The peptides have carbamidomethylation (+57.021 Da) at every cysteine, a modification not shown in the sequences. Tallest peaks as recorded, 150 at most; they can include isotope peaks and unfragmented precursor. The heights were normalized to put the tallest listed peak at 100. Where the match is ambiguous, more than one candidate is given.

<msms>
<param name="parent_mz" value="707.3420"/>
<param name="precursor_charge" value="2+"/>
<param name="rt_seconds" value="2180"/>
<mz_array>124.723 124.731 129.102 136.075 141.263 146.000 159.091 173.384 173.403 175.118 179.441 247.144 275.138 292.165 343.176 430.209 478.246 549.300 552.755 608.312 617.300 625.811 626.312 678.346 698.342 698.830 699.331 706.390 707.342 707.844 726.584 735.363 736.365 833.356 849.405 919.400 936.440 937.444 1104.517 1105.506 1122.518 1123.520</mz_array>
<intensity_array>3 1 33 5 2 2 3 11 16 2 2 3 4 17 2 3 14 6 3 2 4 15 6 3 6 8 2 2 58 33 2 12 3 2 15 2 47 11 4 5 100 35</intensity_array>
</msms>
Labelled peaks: y1 175.118, y5 549.300, y6 678.346, y7 735.363, y8 849.405, y9 936.440, y10 1122.518, y11^2+ 625.811, b2 292.165, b3 478.246, y10-18 1104.517, y10-18^2+ 552.755, y11-17^2+ 617.300, b2-17 275.138, precursor-18^2+ 698.342, precursor-17^2+ 698.830, precursor^2+ 707.342, immonium Y 136.075, immonium W 159.091, y11^2+ isotope 626.312, precursor-17^2+ isotope 699.331, precursor^2+ isotope 707.844, y7 isotope 736.365, y9 isotope 937.444, y10 isotope 1123.520
Likeliest peptide: YKWSNGESVTSR - 99%
PTMs: none; Chemical formula: C61H92N18O21; Calculated mass: 1412.6684 Da; Precursor mass error: +0.7 ppm; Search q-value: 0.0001; Protein match: Periplasmic oligopeptide-binding protein (oppA, A0A0D8FXN5); Protein positions: 134-145; Neutral mass: 1412.669 Da

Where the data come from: Organism: Ferrimicrobium acidiphilum DSM 19497. Experimental condition: run type: fraction series; strain: DSM 19497; material: cells; fraction: basic reverse phase fraction 05. The peptides result from digestion with trypsin. Note that the data were acquired on Orbitrap Fusion with HCD fragmentation.